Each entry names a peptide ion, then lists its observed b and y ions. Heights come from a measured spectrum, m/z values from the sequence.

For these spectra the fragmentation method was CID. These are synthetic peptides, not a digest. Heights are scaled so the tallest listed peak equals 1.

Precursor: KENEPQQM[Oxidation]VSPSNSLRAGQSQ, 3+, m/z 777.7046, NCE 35
BEGIN PEAKS
(234.1084 0.058) "y2"
(251.1188 0.001) "b4^2+"
(258.1448 0.009) "b2"
(299.6452 0.001) "b5^2+"
(323.6670 0.001) "y6^2+"
(362.1670 0.022) "y3"
(372.1878 0.016) "b3"
(380.2090 0.005) "y7^2+"
(419.1885 0.041) "y4"
(423.7250 0.001) "y8^2+"
(427.7038 0.011) "b7^2+"
(480.7465 0.010) "y9^2+"
(490.2256 0.154) "y5"
(501.2215 0.365) "b8^2+"
(501.2303 0.365) "b4"
(524.2625 0.004) "y10^2+"
(550.7557 0.204) "b9^2+"
(572.7889 0.597) "y11^2+"
(594.2717 0.678) "b10^2+"
(598.2831 0.026) "b5"
(616.3049 0.378) "y12^2+"
(642.7981 0.070) "b11^2+"
(646.3267 0.234) "y6"
(665.8391 0.062) "y13^2+"
(686.3141 0.085) "b12^2+"
(726.3417 0.091) "b6"
(739.3568 0.111) "y14^2+"
(743.3356 0.141) "b13^2+"
(759.4108 0.180) "y7"
(786.8516 0.040) "b14^2+"
(803.3861 0.084) "y15^2+"
(843.3936 0.205) "b15^2+"
(846.4428 0.140) "y8"
(854.4003 0.099) "b7"
(867.4154 0.011) "y16^2+"
(915.9418 0.474) "y17^2+"
(921.4442 0.588) "b16^2+"
(956.9627 0.309) "b17^2+"
(960.4857 0.105) "y9"
(980.4631 0.087) "y18^2+"
(985.4734 0.208) "b18^2+"
(1001.4357 0.060) "b8"
(1037.4845 0.028) "y19^2+"
(1047.5178 0.061) "y10"
(1049.5027 1.000) "b19^2+"
(1093.0188 0.514) "b20^2+"
(1100.5040 0.233) "b9"
(1144.5706 0.720) "y11"
(1187.5361 0.424) "b10"
(1231.6025 0.272) "y12"
(1284.5889 0.002) "b11"
(1330.6710 0.024) "y13"
(1371.6208 0.007) "b12"
(1477.7064 0.006) "y14"
(1485.6638 0.004) "b13"
(1572.6959 0.001) "b14"
(1605.7649 0.001) "y15"
END PEAKS

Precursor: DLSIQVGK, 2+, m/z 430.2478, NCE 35
BEGIN PEAKS
(147.1128 0.032) "y1"
(204.1343 0.081) "y2"
(216.1343 0.002) "y4^2+"
(229.1183 0.232) "b2"
(272.6763 0.005) "y5^2+"
(303.2027 0.078) "y3"
(316.1503 0.076) "b3"
(316.1923 0.076) "y6^2+"
(372.7343 0.035) "y7^2+"
(544.3453 0.162) "y5"
(557.2930 0.035) "b5"
(631.3774 1.000) "y6"
(656.3614 0.071) "b6"
(713.3828 0.017) "b7"
(744.4614 0.004) "y7"
END PEAKS

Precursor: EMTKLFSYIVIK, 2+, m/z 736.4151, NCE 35
BEGIN PEAKS
(260.1969 0.094) "y2"
(261.0904 0.031) "b2"
(359.2653 0.086) "y3"
(362.1380 0.027) "b3"
(419.2124 0.002) "b7^2+"
(435.2602 0.004) "y7^2+"
(472.3493 0.122) "y4"
(490.2330 0.064) "b4"
(500.7440 0.014) "b8^2+"
(555.8497 0.135) "y9^2+"
(557.2861 0.064) "b9^2+"
(603.3171 0.160) "b5"
(606.3735 0.362) "y10^2+"
(606.8203 0.362) "b10^2+"
(635.4127 0.087) "y5"
(671.8938 0.110) "y11^2+"
(722.4447 0.365) "y6"
(750.3855 0.056) "b6"
(837.4175 0.034) "b7"
(869.5131 1.000) "y7"
(982.5972 0.899) "y8"
(1000.4808 0.067) "b8"
(1110.6921 0.120) "y9"
(1113.5649 0.124) "b9"
(1211.7399 0.098) "y10"
(1212.6333 0.247) "b10"
(1325.7174 0.096) "b11"
(1342.7803 0.005) "y11"
END PEAKS

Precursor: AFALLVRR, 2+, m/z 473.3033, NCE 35
BEGIN PEAKS
(175.1190 0.752) "y1"
(219.1128 0.831) "b2"
(272.1899 0.089) "y4^2+"
(290.1499 0.797) "b3"
(328.7319 0.221) "y5^2+"
(331.2201 0.106) "y2"
(364.2505 0.497) "y6^2+"
(386.2474 0.015) "b7^2+"
(403.2340 0.246) "b4"
(430.2885 0.350) "y3"
(437.7847 0.341) "y7^2+"
(516.3181 0.141) "b5"
(543.3726 0.371) "y4"
(615.3865 0.081) "b6"
(656.4566 0.177) "y5"
(727.4937 0.212) "y6"
(771.4875 1.000) "b7"
(874.5621 0.003) "y7"
END PEAKS

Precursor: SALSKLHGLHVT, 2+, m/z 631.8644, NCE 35
BEGIN PEAKS
(219.1339 0.005) "y2"
(272.1605 0.015) "b3"
(332.1823 0.005) "y6^2+"
(356.1928 0.057) "y3"
(359.1925 0.022) "b4"
(369.2189 0.004) "b7^2+"
(452.7718 0.015) "y8^2+"
(454.2716 0.005) "b9^2+"
(469.2769 0.027) "y4"
(487.2875 0.030) "b5"
(496.2878 0.065) "y9^2+"
(522.8011 0.281) "b10^2+"
(526.2984 0.098) "y5"
(552.8298 0.091) "y10^2+"
(572.3353 1.000) "b11^2+"
(588.3484 0.035) "y11^2+"
(600.3715 0.163) "b6"
(663.3573 0.097) "y6"
(737.4304 0.102) "b7"
(776.4413 0.087) "y7"
(794.4519 0.015) "b8"
(904.5363 0.033) "y8"
(907.5359 0.110) "b9"
(991.5684 0.050) "y9"
(1044.5948 0.025) "b10"
(1104.6523 0.009) "y10"
(1143.6633 0.009) "b11"
END PEAKS

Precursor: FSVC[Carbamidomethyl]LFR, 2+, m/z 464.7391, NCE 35
BEGIN PEAKS
(175.1190 0.080) "y1"
(235.1077 0.394) "b2"
(298.1547 0.016) "y4^2+"
(322.1874 0.224) "y2"
(334.1761 0.044) "b3"
(347.6889 0.580) "y5^2+"
(391.2049 0.055) "y6^2+"
(435.2714 0.259) "y3"
(494.2068 0.046) "b4"
(595.3021 0.980) "y4"
(607.2908 0.038) "b5"
(694.3705 1.000) "y5"
(754.3593 0.041) "b6"
(781.4025 0.311) "y6"
END PEAKS